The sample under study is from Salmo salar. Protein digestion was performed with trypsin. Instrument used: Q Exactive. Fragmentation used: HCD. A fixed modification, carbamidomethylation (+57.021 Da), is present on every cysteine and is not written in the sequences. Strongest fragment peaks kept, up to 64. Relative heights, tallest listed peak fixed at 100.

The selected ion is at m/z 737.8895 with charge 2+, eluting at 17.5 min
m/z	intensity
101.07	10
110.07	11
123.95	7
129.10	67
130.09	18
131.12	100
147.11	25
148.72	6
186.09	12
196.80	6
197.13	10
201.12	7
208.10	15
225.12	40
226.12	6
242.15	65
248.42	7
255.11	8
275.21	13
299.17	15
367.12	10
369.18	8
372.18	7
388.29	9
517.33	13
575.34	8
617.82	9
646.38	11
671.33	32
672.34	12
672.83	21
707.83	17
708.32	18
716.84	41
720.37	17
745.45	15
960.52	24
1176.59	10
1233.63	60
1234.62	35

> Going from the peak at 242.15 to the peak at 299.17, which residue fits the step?
They sit 57.02 apart, and that matches glycine (G) (residue mass 57.02).

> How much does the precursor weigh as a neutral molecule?
The neutral mass is 1473.764 Da, from (m/z − 1.00728) × 2.

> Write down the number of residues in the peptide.
The peptide is 13 residues long.

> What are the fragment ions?
147.11 (y1), 275.21 (y2), 388.29 (y3), 517.33 (y4), 646.38 (y5), 745.45 (y6), 960.52 (y8), 1233.63 (y11), 242.15 (b2), 299.17 (b3), 129.10 (y1-H2O), 130.09 (y1-NH3), 672.34 (y12-H2O^2+), 672.83 (y12-NH3^2+), 225.12 (b2-NH3), 369.18 (b4-NH3), 186.09 (QG internal), 372.18 (EEL internal), 101.07 (imm Q)

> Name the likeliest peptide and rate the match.
* LQGSESQVEELKK, probability 99%